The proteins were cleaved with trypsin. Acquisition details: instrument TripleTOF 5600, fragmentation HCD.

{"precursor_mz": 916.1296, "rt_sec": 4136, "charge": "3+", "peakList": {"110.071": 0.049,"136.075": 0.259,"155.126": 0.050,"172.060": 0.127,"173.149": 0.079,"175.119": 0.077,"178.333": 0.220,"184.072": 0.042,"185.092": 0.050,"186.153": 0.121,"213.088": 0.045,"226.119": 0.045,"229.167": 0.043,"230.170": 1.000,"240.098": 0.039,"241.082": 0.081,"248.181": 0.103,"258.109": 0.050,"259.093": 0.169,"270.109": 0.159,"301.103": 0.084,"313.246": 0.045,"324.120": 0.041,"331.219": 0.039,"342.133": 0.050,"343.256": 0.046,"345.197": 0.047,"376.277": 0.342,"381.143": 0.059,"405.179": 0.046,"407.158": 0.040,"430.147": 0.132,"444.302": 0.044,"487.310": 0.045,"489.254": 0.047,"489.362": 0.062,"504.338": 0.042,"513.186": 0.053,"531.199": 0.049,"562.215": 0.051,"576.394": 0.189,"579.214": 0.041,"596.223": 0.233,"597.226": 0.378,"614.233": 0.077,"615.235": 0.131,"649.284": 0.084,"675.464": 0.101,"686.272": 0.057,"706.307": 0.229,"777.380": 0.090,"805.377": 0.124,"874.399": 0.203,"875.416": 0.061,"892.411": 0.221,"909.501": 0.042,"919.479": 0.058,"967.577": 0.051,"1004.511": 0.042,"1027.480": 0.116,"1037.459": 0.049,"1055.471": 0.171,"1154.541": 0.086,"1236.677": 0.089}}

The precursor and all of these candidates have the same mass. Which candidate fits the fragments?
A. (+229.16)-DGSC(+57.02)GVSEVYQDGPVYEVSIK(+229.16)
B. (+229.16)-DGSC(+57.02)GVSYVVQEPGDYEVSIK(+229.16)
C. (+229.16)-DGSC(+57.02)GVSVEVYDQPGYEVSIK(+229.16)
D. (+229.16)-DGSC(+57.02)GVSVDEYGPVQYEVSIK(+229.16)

(+229.16)-DGSC(+57.02)GVSYVVQEPGDYEVSIK(+229.16), labeled B. Counting the matched b and y ions gives 11 for A, 14 for B, 11 for C and 11 for D.

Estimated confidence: 99%
Peak identities: 136.075 = imm Y, 230.170 = tag ion, 270.109 = internal PGD, 345.197 = b1, 376.277 = y1, 489.254 = b3, 489.362 = y2, 562.215 = internal PGDYE, 576.394 = y3, 649.284 = b4, 675.464 = y4, 706.307 = b5, 777.380 = a6, 805.377 = b6, 874.399 = b7-H2O, 892.411 = b7, 919.479 = y14-NH3^2, 967.577 = y6, 1027.480 = a8, 1037.459 = b8-H2O, 1055.471 = b8, 1154.541 = b9, 1236.677 = y9